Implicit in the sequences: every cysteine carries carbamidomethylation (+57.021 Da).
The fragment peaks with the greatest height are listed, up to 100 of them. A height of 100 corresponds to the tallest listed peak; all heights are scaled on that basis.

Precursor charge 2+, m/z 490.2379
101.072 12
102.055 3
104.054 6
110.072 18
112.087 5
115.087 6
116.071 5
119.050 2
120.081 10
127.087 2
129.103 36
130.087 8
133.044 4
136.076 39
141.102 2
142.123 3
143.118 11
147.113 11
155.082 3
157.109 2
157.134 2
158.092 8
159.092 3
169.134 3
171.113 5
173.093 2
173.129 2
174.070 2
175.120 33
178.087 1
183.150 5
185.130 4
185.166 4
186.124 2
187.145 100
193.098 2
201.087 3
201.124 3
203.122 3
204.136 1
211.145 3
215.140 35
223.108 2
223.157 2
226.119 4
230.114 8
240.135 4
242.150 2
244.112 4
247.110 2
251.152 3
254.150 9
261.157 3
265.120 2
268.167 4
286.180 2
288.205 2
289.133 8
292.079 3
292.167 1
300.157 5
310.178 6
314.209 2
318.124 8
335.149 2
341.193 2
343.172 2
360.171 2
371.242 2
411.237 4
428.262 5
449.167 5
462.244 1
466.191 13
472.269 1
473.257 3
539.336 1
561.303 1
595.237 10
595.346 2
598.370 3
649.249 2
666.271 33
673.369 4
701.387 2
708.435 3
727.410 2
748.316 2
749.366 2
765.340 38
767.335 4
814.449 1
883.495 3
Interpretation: TLVAEMCR, confident
Modifications: only the fixed ones | Elemental formula: C39H70N12O13S2 | Precursor mass error: -1.5 ppm | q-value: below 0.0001 | From protein: Methylenetetrahydrofolate reductase 1 (NCU07690, Q7S830) | Location: 256-263 | Species: Neurospora crassa
Peak identities:
- 102.06: immonium E
- 104.05: immonium M
- 112.09: immonium R-NH3
- 133.04: immonium C(cam)
- 143.12: int VA-CO
- 157.11: y1-H2O
- 158.09: y1-NH3
- 171.11: int VA
- 173.09: int AE-CO
- 175.12: y1
- 187.15: a2
- 201.09: int AE
- 215.14: b2
- 292.08: int MC
- 300.16: int VAE
- 314.21: b3
- 318.12: y2-NH3
- 335.15: y2
- 449.17: y3-NH3
- 466.19: y3
- 595.24: y4
- 649.25: y5-NH3
- 666.27: y5
- 748.32: y6-NH3
- 765.34: y6

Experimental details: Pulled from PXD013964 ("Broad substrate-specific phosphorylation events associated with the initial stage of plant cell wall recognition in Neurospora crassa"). Sample from Neurospora crassa. Conditions of this sample: strain: FGSC 2489; genotype: wild type; medium: Vogel's salts, pre-grown on 2% sucrose; treatment: cellobiose; dose: 0.5%; time: 2 minute. Digestion: trypsin. Data acquired on Q Exactive.